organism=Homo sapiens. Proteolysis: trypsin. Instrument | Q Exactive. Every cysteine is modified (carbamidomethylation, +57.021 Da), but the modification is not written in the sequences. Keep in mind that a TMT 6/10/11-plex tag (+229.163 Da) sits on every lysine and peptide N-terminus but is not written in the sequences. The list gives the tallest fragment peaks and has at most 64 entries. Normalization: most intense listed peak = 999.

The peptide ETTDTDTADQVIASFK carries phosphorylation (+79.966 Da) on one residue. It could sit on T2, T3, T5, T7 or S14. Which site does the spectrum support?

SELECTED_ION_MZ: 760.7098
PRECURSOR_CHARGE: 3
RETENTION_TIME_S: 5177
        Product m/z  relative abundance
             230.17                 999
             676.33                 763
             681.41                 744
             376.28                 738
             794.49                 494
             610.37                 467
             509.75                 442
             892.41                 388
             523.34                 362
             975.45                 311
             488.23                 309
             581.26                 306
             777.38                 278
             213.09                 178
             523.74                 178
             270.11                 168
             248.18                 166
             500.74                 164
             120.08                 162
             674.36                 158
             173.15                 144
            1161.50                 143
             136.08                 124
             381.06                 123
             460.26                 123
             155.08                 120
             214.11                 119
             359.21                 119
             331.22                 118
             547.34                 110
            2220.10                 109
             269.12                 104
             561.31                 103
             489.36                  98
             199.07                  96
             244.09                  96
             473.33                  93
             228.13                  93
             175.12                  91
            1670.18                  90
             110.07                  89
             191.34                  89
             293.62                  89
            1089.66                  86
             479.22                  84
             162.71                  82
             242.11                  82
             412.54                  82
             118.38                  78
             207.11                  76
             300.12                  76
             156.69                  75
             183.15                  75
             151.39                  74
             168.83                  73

Ion(s) b5 at 777.38 and b6 at 892.41: match for T7, no match for T5. Ion(s) b4 at 676.33, b5 at 777.38 and b6 at 892.41: match for T7, no match for T3. Modification at T7 explains b4 at 676.33, b5 at 777.38 and b6 at 892.41; modification at T2 does not. The location is T7: ETTDTDT(+79.97)ADQVIASFK.

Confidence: 99%
Identified fragments: 120.08 (immonium F), 228.13 (internal QV), 230.17 (cleaved tag), 244.09 (internal DQ), 331.22 (a1), 359.21 (b1), 376.28 (y1), 460.26 (b2), 523.34 (y2), 561.31 (b3), 610.37 (y3), 676.33 (b4), 681.41 (y4), 777.38 (b5), 794.49 (y5), 892.41 (b6), 975.45 (b7-H3PO4), 1161.50 (b9-H3PO4)